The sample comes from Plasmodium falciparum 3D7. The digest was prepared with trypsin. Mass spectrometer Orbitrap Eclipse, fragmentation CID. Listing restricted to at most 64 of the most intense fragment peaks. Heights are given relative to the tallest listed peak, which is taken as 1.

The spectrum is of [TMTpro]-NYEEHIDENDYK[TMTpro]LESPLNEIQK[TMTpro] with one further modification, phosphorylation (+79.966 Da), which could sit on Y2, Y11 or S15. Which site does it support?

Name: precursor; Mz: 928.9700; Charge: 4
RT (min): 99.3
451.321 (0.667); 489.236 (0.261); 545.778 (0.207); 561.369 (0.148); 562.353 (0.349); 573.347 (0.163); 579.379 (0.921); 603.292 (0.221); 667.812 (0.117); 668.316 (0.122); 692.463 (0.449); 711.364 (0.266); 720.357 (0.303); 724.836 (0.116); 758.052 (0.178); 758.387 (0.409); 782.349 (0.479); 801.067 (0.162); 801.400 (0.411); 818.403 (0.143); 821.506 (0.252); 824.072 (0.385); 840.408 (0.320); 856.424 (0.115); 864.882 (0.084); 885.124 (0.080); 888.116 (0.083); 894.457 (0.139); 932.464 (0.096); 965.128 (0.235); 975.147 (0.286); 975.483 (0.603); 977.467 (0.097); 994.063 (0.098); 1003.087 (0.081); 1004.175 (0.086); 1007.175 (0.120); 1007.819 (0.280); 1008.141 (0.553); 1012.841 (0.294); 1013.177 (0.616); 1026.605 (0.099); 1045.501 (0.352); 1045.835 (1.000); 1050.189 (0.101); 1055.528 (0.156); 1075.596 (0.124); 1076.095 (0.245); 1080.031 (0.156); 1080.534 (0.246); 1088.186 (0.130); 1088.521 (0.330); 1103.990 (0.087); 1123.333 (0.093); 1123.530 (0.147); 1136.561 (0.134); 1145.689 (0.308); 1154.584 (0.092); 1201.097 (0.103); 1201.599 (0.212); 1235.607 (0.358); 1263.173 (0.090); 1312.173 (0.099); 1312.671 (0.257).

Assigned site S15: [TMTpro]-NYEEHIDENDYK[TMTpro]LES[Phospho]PLNEIQK[TMTpro]. The ions b12+++ at 720.357, b13+++ at 758.052 and b14+++ at 801.067 fit S15 and not Y11. Evidence: b12+++ at 720.357, b10++ at 782.349 and b4 at 840.408. Fits S15. Does not fit Y2.

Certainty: high
Interpreted peaks: y1 451.321; y2 579.379; y3 692.463; y4 821.506; y7 1145.689; y7++ 573.347; y11++ 994.063; y12++ 1075.596; y16++ 1312.173; b3 711.364; b4 840.408; b5 977.467; b5++ 489.236; b6++ 545.778; b7++ 603.292; b8++ 667.812; b9++ 724.836; b10++ 782.349; b12++ 1080.031; b12+++ 720.357; b13+++ 758.052; b14++ 1201.097; b14+++ 801.067; b20+++ 1045.501; b21+++ 1088.186; y2-H2O 561.369; y2-NH3 562.353; y12-H3PO4++ 1026.605; y16-H3PO4++ 1263.173; b15-H3PO4++ 1235.607; b8++ 13C 668.316; b13+++ 13C 758.387; b14+++ 13C 801.400; b20+++ 13C 1045.835; y12++ 13C 1076.095; b12++ 13C 1080.534; b21+++ 13C 1088.521; b14++ 13C 1201.599; y16++ 13C 1312.671